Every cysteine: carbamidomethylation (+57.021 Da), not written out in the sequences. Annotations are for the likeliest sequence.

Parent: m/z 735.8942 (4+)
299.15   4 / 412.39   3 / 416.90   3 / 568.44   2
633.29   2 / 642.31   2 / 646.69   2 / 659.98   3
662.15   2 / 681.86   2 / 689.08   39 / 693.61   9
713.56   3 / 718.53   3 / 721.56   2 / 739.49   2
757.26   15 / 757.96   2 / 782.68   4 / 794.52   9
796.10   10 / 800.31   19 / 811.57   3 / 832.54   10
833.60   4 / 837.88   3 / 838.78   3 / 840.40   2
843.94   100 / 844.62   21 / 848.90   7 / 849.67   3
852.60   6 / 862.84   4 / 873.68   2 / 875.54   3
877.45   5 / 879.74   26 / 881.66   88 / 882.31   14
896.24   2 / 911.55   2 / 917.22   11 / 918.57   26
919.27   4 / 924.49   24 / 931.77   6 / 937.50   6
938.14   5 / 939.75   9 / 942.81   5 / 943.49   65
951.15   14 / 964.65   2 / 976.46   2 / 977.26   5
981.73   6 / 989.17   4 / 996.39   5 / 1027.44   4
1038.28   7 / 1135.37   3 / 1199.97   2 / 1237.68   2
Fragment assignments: 877.45 is y7 | 739.49 is y13++ | 796.10 is y14++ | 852.60 is y15++ | 917.22 is y16++ | 981.73 is y17++ | 1038.28 is y18++ | 1135.37 is y20++ | 757.26 is y20+++ | 800.31 is y21+++ | 843.94 is y22+++ | 924.49 is y24+++ | 943.49 is y25+++ | 299.15 is b3 | 412.39 is b4 | 1237.68 is b11 | 882.31 is b16++ | 989.17 is b18++
ID: LGQIMEGHLEEIIDALTLSEQTDK(+8.01)LK(+8.01) [confident]
Modifications: a heavy SILAC label on K24 and a heavy SILAC label on K26 | Elemental formula: C115[13C]12H214N28[15N]4O44S | Share of listed intensity explained: 45% | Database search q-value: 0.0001 | Protein match: Peptide chain release factor 1 (prfA, A6QIW2) | Organism: Staphylococcus aureus | Measured neutral mass: 2939.548 Da | Order taken from the database: G7-H8, D14-L16, T17-L18, E20-K26

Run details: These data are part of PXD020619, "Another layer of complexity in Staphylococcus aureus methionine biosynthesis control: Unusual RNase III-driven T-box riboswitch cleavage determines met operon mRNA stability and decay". Species sampled: Staphylococcus aureus subsp. aureus str. Newman. Proteolytic enzyme: trypsin. The fragmentation method was CID. Low-resolution MS/MS; allow 0.5 m/z on fragment masses.